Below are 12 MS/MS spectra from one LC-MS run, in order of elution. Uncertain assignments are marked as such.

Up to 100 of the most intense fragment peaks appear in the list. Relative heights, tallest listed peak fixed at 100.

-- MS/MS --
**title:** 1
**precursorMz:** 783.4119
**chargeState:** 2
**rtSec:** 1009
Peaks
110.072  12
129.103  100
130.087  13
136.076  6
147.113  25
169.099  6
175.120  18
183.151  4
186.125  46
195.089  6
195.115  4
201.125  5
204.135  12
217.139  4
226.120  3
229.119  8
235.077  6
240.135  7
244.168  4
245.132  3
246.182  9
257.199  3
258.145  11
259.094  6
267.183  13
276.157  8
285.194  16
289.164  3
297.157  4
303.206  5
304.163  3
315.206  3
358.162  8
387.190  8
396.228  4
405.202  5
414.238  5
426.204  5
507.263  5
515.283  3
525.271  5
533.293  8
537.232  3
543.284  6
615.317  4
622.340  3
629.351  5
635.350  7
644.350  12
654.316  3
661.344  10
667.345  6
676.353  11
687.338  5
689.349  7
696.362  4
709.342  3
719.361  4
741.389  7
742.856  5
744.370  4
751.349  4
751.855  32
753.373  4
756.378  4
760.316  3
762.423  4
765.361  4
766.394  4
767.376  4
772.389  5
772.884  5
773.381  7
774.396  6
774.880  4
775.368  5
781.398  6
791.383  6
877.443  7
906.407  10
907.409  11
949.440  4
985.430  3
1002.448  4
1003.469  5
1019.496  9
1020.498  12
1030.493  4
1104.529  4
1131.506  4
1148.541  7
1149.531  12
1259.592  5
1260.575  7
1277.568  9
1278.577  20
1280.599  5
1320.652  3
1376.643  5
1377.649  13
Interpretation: RLIYTN(+0.98)DKGEEVK
Probability correct: 0.50
Competing matches: none of these 0.50
Precursor neutral mass: 1564.809 Da
Fragment annotation: {"y1": 147.113, "y2": 246.182, "y9": 1020.498, "b6": 762.423, "b7": 877.443, "b11": 1320.652, "y1-H2O": 129.103, "y1-NH3": 130.087, "y5-H2O": 543.284, "y9-NH3": 1003.469, "y12-H2O 2+": 696.362, "imm Y": 136.076}

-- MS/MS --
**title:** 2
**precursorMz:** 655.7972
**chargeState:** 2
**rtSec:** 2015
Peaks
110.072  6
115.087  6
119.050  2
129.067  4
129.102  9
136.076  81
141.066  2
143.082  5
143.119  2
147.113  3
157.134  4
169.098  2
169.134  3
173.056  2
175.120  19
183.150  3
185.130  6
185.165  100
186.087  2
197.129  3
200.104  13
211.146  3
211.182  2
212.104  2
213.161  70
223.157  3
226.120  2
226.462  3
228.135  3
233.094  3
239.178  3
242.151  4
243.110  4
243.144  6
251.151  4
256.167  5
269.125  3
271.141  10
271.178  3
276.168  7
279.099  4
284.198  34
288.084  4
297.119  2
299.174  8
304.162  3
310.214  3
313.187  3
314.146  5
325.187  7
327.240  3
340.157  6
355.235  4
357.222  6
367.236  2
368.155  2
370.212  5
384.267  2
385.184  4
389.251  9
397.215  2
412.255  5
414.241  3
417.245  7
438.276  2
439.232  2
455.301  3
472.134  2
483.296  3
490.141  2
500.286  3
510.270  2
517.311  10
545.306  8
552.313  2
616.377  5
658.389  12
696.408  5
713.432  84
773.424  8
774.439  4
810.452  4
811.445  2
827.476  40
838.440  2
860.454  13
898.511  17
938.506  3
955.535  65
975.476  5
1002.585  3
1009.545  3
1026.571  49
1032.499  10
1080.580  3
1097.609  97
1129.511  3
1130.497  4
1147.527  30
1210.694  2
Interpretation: YN(+0.98)GDSDLQLER
Probability correct: 0.99
Bonds covered: 10 of 10
Precursor neutral mass: 1309.580 Da
Order not shown by the fragments: none
Fragment annotation: {"y1": 175.120, "y2": 304.162, "y3": 417.245, "y4": 545.306, "y5": 658.389, "y6": 773.424, "y7": 860.454, "y8": 975.476, "y9": 1032.499, "y10": 1147.527, "b2": 279.099, "y10-H2O": 1129.511, "y10-NH3": 1130.497, "imm Y": 136.076}

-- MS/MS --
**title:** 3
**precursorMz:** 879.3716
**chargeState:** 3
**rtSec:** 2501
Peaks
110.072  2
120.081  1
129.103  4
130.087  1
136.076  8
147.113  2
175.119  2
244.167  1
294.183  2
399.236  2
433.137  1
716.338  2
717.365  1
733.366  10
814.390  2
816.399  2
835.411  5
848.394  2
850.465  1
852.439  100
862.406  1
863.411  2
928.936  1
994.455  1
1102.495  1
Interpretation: GN(-17.03)DYSEMSQAYRPSHADATYDFK
Probability correct: 0.35
Competing matches: none of these 0.65
Precursor neutral mass: 2635.093 Da
Fragment annotation: {"y1": 147.113, "y2": 294.183, "y16 2+": 928.936, "y17 2+": 994.455, "y19 2+": 1102.495, "b4": 433.137, "y1-H2O": 129.103, "y1-NH3": 130.087, "imm H": 110.072, "imm F": 120.081, "imm Y": 136.076}

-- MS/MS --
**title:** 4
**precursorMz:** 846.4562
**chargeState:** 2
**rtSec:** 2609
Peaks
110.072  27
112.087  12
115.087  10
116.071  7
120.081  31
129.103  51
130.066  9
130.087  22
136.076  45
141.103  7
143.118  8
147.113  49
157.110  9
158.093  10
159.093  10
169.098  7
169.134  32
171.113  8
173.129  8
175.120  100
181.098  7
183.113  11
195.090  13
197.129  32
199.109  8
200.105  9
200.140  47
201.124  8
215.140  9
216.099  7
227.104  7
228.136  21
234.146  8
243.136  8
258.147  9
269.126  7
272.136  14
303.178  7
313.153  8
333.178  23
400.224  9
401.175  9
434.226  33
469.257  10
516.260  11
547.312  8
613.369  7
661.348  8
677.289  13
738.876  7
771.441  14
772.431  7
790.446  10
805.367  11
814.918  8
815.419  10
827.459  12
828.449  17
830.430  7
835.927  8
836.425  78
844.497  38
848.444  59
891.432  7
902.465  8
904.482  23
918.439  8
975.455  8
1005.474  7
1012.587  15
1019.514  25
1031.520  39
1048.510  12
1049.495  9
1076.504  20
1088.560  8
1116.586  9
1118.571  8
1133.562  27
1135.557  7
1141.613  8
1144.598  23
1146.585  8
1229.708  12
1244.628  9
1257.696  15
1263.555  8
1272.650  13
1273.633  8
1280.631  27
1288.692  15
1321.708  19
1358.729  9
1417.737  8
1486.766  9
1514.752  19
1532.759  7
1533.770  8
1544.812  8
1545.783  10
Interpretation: FVREELGAELLTGEK selected as M+1
Probability correct: 0.99
Bonds covered: 7 of 14
Precursor neutral mass: 1690.898 Da (M+1 peak)
Order not shown by the fragments: V2-A8, G13-E14
Fragment annotation: {"y1": 147.113, "y3": 333.178, "y4": 434.226, "y5": 547.312, "y14 2+": 772.431, "b8": 902.465, "b9": 1031.520, "b9 2+": 516.260, "b10": 1144.598, "b11": 1257.696, "b12": 1358.729, "b14": 1544.812, "y1-H2O": 129.103, "y1-NH3": 130.087, "y2-H2O": 258.147, "y10-H2O": 1012.587, "y11-H2O": 1141.613, "imm R-NH3": 112.087, "imm F": 120.081}

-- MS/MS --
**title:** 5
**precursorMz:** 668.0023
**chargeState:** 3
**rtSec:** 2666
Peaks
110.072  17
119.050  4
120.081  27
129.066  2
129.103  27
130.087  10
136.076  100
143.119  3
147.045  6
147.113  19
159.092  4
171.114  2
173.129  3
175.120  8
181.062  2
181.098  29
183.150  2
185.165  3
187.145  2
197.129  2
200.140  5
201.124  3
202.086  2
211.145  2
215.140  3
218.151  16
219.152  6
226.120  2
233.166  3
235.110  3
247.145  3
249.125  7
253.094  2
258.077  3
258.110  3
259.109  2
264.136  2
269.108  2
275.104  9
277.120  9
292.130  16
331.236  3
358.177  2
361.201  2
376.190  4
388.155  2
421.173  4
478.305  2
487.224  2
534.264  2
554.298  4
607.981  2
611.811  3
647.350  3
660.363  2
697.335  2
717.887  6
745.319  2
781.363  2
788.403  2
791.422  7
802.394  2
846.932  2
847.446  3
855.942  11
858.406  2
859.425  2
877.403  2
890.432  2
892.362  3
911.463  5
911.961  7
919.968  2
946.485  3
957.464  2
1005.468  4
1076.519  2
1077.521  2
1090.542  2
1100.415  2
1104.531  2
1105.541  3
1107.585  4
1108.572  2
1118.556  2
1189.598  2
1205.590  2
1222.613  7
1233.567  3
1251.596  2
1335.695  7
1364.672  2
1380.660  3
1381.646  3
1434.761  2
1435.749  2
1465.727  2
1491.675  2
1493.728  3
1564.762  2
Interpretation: not identified
Precursor neutral mass: 2000.985 Da

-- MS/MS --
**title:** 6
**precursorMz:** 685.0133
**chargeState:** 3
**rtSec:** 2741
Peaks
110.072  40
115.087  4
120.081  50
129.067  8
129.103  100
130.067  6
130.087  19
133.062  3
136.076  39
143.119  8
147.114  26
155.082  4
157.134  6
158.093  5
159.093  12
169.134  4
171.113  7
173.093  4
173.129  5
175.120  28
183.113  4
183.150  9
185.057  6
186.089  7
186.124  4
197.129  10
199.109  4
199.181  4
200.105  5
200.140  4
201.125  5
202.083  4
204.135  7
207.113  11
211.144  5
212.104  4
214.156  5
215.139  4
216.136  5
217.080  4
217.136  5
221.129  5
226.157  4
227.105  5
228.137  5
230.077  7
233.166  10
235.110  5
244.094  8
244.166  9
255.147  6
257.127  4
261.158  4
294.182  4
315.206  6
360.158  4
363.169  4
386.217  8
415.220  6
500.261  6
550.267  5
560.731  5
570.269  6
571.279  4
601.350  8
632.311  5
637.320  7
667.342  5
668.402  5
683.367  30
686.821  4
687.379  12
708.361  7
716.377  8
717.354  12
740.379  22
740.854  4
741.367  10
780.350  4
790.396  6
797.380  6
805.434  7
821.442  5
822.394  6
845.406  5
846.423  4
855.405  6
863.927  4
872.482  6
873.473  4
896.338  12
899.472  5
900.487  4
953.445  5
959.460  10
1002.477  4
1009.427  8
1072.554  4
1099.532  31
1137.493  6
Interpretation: AQGVFHVDMIMLAHNPGGR selected as M+3
Probability correct: 0.35
Competing matches: AQ(+0.98)GVFHVDMIMLAHNPGGR selected as M+2 0.35; none of these 0.30
A deamidated peptide is hard to tell from a heavier isotope of the unmodified one.
Precursor neutral mass: 2052.018 Da (M+3 peak)
Fragment annotation (top candidate): {"y1": 175.120, "y4": 386.217, "y5": 500.261, "y6": 637.320, "y7": 708.361, "y8": 821.442, "b2": 200.105, "b3": 257.127, "y1-NH3": 158.093, "imm H": 110.072, "imm F": 120.081}

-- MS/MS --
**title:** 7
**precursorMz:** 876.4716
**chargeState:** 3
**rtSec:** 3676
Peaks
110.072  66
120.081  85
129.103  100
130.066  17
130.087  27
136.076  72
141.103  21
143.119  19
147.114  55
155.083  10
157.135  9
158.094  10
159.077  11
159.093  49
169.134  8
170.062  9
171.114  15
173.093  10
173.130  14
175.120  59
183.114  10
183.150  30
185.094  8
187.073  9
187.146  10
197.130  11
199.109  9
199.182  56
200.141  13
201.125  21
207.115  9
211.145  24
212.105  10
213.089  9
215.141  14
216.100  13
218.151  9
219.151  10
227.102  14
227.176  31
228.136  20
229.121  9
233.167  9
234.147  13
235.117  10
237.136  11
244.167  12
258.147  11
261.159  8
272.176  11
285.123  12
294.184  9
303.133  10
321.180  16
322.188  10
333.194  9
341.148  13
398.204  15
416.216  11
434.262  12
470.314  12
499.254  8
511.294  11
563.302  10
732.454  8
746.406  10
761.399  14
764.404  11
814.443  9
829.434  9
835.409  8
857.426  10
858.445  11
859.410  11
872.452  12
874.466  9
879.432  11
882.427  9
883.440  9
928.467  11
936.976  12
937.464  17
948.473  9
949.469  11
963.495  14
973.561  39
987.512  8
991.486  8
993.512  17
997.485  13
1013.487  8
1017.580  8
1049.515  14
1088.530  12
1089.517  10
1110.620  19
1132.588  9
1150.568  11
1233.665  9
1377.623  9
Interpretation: unassigned
Precursor neutral mass: 2626.393 Da

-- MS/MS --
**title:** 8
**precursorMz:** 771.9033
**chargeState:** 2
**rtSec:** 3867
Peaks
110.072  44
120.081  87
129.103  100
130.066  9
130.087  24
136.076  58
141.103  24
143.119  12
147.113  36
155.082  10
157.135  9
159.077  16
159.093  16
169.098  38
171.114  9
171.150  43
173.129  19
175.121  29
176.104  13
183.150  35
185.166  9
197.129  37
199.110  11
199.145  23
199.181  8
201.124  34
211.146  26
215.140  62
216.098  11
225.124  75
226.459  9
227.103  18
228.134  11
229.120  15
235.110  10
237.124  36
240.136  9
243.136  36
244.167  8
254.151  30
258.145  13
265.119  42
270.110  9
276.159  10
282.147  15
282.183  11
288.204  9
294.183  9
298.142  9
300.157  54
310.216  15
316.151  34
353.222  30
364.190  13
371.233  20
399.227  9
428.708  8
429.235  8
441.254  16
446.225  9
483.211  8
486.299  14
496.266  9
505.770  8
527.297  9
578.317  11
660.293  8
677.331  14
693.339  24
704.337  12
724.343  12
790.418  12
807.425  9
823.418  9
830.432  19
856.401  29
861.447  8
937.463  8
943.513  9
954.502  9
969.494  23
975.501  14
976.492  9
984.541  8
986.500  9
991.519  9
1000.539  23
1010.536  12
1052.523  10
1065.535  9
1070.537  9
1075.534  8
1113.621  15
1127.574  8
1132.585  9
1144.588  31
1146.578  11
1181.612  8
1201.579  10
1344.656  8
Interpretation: unassigned
Precursor neutral mass: 1541.792 Da

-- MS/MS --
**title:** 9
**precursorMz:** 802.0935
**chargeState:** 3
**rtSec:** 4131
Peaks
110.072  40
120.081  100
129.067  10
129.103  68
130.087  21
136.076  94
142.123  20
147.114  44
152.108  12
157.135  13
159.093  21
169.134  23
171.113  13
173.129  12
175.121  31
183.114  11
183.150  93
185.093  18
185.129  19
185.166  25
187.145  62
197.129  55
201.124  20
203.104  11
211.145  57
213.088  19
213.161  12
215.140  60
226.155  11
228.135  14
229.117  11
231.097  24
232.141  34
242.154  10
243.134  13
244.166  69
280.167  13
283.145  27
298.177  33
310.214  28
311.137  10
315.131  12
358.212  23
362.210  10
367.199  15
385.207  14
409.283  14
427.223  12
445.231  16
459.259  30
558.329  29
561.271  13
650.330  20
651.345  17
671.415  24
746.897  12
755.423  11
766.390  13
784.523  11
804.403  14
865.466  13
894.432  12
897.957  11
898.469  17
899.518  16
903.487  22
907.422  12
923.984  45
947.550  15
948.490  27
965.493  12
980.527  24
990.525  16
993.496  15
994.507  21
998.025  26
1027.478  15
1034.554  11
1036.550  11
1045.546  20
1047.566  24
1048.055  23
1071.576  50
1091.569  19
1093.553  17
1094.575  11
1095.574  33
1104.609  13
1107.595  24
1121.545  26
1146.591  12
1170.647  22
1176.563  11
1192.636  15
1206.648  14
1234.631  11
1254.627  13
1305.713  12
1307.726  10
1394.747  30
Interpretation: LTTEIGEQVQIVGDDLLVTNPK + a sodium ion in place of a proton (+21.982 Da) (site open)
Probability correct: 0.90
Precursor neutral mass: 2403.259 Da
Fragment annotation: {"y1": 147.114, "y2": 244.166, "y3": 358.212, "y4": 459.259, "y5": 558.329, "y6": 671.415, "y8": 899.518, "y10": 1071.576, "y11": 1170.647, "y17 2+": 923.984, "y18 2+": 980.527, "y20 2+": 1095.574, "b2": 215.140, "b4": 445.231, "b8": 894.432, "b9": 993.496, "b10": 1121.545, "b11": 1234.631, "y1-H2O": 129.103, "y1-NH3": 130.087, "y2-H2O": 226.155, "y13-NH3": 1394.747, "y19-NH3 2+": 1036.550, "b2-H2O": 197.129, "b3-H2O": 298.177, "b4-H2O": 427.223, "a2": 187.145, "a9": 965.493, "a10": 1093.553, "a11": 1206.648, "internal IVGD": 385.207}

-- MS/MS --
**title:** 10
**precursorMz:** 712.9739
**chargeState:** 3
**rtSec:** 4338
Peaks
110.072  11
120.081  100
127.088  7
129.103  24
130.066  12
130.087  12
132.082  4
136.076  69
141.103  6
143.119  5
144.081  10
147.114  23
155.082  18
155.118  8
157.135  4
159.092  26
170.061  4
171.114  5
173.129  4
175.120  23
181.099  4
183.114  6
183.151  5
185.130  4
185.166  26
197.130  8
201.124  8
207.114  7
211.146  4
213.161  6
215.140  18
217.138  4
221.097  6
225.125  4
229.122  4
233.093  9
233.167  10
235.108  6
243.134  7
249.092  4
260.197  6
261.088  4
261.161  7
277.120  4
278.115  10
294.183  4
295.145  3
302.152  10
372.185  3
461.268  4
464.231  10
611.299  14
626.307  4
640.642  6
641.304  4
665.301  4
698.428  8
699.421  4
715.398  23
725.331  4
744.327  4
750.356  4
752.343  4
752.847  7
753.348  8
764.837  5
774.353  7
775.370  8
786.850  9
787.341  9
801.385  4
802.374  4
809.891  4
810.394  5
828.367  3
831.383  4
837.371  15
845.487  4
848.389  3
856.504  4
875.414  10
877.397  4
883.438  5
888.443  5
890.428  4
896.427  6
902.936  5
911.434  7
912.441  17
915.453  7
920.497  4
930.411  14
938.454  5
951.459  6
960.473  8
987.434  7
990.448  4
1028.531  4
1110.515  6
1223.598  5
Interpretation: YNWTGGEIGFDTYFSMAR and a sodium ion in place of a proton (+21.982 Da), position not fixed by the fragments
Probability correct: 0.90
Precursor neutral mass: 2135.900 Da
Fragment annotation: {"y1": 175.120, "y4": 464.231, "y5": 611.299, "y7": 875.414, "y8": 990.448, "y14 2+": 786.850, "y15 2+": 837.371, "y16 2+": 930.411, "y17 2+": 987.434, "b2": 278.115, "y15-H2O 2+": 828.367, "b2-NH3": 261.088, "imm F": 120.081, "imm Y": 136.076, "imm W": 159.092}

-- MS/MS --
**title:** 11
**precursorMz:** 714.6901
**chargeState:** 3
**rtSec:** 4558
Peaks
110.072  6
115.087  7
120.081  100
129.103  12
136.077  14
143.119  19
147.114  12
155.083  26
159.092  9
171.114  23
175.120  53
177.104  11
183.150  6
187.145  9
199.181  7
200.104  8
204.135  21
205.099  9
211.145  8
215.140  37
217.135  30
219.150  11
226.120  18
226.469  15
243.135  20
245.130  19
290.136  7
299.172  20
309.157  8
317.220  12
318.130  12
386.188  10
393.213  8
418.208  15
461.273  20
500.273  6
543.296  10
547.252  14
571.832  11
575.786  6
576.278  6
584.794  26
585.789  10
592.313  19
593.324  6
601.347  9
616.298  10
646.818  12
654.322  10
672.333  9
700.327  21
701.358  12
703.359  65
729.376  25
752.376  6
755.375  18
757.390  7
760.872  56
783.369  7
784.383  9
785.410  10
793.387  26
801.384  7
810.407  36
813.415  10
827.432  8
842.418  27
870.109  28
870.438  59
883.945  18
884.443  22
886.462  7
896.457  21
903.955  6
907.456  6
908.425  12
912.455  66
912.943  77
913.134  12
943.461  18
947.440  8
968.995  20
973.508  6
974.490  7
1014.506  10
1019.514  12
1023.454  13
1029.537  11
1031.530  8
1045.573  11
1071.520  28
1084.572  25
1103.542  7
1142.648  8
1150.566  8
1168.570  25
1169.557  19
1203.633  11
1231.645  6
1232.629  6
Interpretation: VAQWMLPFPGATSYMGSIGK selected as M+1
Probability correct: 0.99
Bonds covered: 15 of 19
Precursor neutral mass: 2141.048 Da (M+1 peak)
Order not shown by the fragments: V1-A2, W4-M5, P7-F8, G16-S17
Fragment annotation: {"y1": 147.114, "y2": 204.135, "y3": 317.220, "y5": 461.273, "y6": 592.313, "y7": 755.375, "y8": 842.418, "y9": 943.461, "y10": 1014.506, "y11": 1071.520, "y12": 1168.570, "y12 2+": 584.794, "b2": 171.114, "b3": 299.172, "b5": 616.298, "b6": 729.376, "b8": 973.508, "y1-H2O": 129.103, "y12-H2O": 1150.566, "y12-H2O 2+": 575.786, "y12-NH3 2+": 576.278, "y17-H2O 2+": 912.943, "a2": 143.119, "internal PGA": 226.120, "imm F": 120.081, "imm Y": 136.077, "imm W": 159.092}

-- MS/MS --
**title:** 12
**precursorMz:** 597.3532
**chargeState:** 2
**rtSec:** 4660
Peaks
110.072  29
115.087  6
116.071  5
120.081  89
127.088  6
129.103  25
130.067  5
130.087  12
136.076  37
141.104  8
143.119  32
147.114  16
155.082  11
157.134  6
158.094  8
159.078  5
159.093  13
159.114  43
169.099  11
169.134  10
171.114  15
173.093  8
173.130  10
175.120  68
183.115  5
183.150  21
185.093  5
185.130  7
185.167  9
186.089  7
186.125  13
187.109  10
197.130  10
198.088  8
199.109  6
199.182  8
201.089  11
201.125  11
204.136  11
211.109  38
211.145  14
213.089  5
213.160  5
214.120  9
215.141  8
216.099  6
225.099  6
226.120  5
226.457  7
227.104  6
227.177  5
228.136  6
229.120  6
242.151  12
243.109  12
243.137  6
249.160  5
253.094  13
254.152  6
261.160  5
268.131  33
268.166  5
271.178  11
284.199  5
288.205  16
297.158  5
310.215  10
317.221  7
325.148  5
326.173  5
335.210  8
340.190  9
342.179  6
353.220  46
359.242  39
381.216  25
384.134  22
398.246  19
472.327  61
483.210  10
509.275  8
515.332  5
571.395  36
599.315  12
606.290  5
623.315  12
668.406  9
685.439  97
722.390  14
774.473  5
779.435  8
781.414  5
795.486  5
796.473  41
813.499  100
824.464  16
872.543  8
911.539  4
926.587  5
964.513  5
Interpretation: IN(-17.03)GIQNVLALR
Probability correct: 0.70
Competing matches: none of these 0.30
Precursor neutral mass: 1192.692 Da
Fragment annotation: {"y1": 175.120, "y2": 288.205, "y3": 359.242, "y4": 472.327, "y5": 571.395, "y6": 685.439, "y7": 813.499, "y8": 926.587, "b2": 211.109, "b3": 268.131, "b4": 381.216, "b5": 509.275, "b6": 623.315, "b7": 722.390, "y1-NH3": 158.094, "y2-NH3": 271.178, "y6-NH3": 668.406, "y7-NH3": 796.473, "b6-NH3": 606.290, "a2": 183.115, "a4": 353.220, "internal GI-CO": 143.119, "internal LA-CO": 157.134, "internal GI": 171.114, "internal LA": 185.130, "internal VL-CO": 185.167, "internal NV-CO": 186.125, "internal VL": 213.160, "internal NV": 214.120, "internal IQ": 242.151, "internal QN": 243.109, "internal VLA": 284.199, "internal QNV": 342.179}

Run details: enzyme=trypsin. Fragmented by HCD.